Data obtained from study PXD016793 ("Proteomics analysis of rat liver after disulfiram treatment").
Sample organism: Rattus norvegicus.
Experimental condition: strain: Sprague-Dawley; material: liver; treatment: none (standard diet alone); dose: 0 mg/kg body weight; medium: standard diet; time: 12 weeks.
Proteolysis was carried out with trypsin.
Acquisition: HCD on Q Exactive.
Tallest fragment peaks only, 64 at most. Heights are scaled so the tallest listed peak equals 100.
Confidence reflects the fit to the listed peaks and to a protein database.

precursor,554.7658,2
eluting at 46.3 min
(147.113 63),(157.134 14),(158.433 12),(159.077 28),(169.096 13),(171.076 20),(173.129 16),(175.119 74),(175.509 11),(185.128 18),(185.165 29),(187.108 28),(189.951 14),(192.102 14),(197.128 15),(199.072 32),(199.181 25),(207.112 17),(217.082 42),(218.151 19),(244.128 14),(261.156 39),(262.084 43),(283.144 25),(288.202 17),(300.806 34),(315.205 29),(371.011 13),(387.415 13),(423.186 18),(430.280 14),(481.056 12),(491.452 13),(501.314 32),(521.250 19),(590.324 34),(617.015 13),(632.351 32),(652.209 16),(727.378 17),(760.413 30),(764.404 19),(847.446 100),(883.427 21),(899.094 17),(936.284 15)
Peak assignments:
| m/z | ion |
|---|---|
| 847.446 | y8 |
| 175.119 | y1 |
| 262.084 | b2 |
| 501.314 | y5 |
| 632.351 | y6 |
| 760.413 | y7 |
| 430.280 | y4 |
ID: TC(cam)SQMAGVVR, 0.99
PTMs: carbamidomethylation on C2
Chemical formula: C43H77N15O15S2
Theoretical neutral mass: 1107.5165 Da
Error: +0.5 ppm
Bonds covered: 6 of 9
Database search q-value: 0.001
Protein match: Mitochondrial potassium channel (Ccdc51, Q5PPN7)
Residues: 329-338
Measured neutral mass: 1107.517 Da
Residues the ladder does not order: T1-C2, G7-V9